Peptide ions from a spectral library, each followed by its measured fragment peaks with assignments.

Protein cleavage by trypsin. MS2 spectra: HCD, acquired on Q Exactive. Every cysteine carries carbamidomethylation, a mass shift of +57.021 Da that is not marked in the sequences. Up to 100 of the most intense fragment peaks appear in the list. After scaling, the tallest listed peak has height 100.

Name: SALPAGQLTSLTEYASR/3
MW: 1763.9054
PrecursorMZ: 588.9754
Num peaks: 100
101.071 33 imm. Q
102.055 26 imm. E
104.053 10
110.072 62
120.081 93
129.066 8
129.102 36
130.087 35
131.082 34 a2
136.076 84 imm. Y
141.102 35
143.118 16
147.113 43
157.133 9
158.092 9 y1-NH3
159.076 61 b2
159.091 29
169.098 49
169.133 8
171.112 8
171.149 8
173.128 61
175.119 72 y1
183.113 8
183.148 26
185.128 8
185.165 16
186.088 10
187.108 9
187.143 18
189.159 8
197.129 15
199.181 54
200.139 8
201.124 48
207.112 18
211.144 8
214.863 17
215.138 18
216.098 9
219.148 17
226.118 23 internal PAG
227.081 7
227.175 18
229.120 8
231.095 8
235.107 10
242.148 22
251.150 8
262.143 22
272.161 27 b3
297.156 8
301.486 8
301.520 7
333.187 24 y3
346.155 8
354.176 43 internal PAGQ
374.151 16
416.262 95
444.290 29
467.258 22 internal PAGQL
481.760 10
490.193 27
496.252 67 y4
543.363 47
550.295 8
594.294 29
618.333 18
619.324 7
625.297 58 y5
637.323 18
639.346 8
642.427 21
702.396 17
707.365 23
720.399 22 b8-H2O
725.209 8
726.342 100 y6
738.868 8 y14-NH3²⁺
739.382 7
743.486 59
747.375 22 y14²⁺
752.372 17
770.354 43
776.386 10
815.482 8
821.412 10 y7-H2O
839.417 21 y7
842.547 14
878.483 10
922.456 8
926.460 53 y8
927.452 27
934.485 9
949.507 8
951.371 9
963.509 8
1027.509 43 y9
1028.526 34
1140.583 16 y10
Match confidence: secure